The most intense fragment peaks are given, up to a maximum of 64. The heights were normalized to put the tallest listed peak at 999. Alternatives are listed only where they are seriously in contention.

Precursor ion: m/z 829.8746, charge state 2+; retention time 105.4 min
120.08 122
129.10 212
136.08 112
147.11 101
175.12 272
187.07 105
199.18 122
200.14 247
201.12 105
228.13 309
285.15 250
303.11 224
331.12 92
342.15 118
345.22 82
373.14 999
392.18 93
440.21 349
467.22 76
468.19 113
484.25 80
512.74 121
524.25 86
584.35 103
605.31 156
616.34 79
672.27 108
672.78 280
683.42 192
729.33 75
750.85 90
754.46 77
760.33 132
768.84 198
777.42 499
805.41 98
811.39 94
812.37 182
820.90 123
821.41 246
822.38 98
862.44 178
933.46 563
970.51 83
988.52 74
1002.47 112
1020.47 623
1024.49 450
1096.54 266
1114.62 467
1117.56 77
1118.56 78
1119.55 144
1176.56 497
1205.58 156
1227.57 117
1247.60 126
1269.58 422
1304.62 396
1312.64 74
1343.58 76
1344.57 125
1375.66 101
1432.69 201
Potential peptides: {"GEGSTMYASGLHSFSK": "highly likely, 90%"}
Monoisotopic mass: 1657.7406 Da
Error: -3.6 ppm
Bonds covered: 7 of 15
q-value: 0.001
Stretches of unproven order: G1-E2, G3-S4, Y7-A8, S9-L11, H12-S15
What each peak is:
120.08  imm. F
129.10  y(1)-H2O
136.08  imm. Y
147.11  y(1)
187.07  b(2)
331.12  b(4)
605.31  y(5)
862.44  y(8)
1096.54  y(10)
1227.57  y(11)

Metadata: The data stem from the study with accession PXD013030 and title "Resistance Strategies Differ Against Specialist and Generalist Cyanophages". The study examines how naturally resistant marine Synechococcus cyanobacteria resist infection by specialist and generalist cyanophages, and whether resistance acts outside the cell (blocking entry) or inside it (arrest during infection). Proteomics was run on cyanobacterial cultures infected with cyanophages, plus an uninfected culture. Protease: trypsin. The mass spectrometer used was Q Exactive, with HCD as the fragmentation method.